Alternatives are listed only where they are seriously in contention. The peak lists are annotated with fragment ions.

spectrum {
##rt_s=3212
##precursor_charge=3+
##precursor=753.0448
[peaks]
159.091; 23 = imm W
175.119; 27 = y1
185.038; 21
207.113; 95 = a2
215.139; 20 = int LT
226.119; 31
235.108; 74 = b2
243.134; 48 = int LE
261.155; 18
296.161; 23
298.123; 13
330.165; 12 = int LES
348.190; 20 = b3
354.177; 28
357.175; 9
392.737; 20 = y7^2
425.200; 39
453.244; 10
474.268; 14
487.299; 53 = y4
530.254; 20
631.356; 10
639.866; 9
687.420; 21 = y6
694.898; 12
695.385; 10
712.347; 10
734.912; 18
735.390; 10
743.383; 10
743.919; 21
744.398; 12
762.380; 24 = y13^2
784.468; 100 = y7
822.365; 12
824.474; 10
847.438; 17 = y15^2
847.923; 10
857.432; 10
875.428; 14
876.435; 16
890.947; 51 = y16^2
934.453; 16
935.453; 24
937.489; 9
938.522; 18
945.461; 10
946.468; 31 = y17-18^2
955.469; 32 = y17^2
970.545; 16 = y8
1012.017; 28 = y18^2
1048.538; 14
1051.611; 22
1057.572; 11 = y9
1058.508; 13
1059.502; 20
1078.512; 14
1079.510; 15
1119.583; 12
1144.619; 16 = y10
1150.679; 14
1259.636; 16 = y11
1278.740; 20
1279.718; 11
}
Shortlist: {"AYLESGLTYDSSWPSLPSKR": "99%"}
Modified residues: none | Elemental formula: C102H153N25O33 | Calculated mass: 2256.1063 Da | Intensity explained: 54% | Observed mass: 2256.113 Da | Residues whose order the peaks leave open: A1-Y2, G6-L7, T8-Y9, S15-L16, P17-K19

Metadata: Species of origin: Psylliodes chrysocephalus. Recorded for this sample: material: whole body, adult females (pool of 4). The proteins were cleaved with trypsin. Instrument used: Q Exactive. Fragmentation used: HCD.